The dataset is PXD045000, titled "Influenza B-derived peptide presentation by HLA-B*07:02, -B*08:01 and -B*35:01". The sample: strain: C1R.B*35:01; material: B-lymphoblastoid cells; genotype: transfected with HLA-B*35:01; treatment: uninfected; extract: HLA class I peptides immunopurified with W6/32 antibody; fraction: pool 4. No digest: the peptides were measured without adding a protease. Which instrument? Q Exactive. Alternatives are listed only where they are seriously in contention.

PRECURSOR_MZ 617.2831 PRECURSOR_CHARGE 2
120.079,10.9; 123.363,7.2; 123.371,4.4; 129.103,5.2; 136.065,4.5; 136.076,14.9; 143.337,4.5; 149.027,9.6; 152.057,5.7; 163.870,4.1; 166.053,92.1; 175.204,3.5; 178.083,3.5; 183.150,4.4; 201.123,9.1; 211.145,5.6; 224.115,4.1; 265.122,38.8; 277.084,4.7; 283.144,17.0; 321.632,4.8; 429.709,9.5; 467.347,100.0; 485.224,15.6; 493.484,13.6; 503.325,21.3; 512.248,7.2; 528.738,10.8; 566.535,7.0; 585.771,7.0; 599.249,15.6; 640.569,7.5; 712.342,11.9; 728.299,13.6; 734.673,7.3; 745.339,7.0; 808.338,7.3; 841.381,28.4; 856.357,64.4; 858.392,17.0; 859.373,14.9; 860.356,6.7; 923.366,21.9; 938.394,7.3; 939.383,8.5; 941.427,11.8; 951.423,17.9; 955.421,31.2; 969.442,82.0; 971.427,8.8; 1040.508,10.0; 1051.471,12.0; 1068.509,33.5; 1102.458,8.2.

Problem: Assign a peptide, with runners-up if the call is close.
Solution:
  LPNSHYEQVM[Oxidation] (secure, 99%)

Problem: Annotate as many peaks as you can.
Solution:
- Y immonium, 136.08
- y1, 166.05
- a2, 183.15
- y2-CH4SO, 201.12
- b2, 211.15
- y2, 265.12
- b8 2+, 485.22
- b6, 712.34
- PNSHYE internal, 728.30
- b7, 841.38
- b8-H2O, 951.42
- b8, 969.44
- b9, 1068.51
- y9-H2O, 1102.46

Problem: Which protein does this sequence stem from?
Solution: 2-hydroxyacyl-CoA lyase 1 (HACL1, Q9UJ83), residues 513 to 522.

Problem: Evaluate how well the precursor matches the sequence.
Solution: Theoretical m/z = 617.2821, thus error = +1.7 ppm.

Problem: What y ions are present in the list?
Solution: y1 and y2.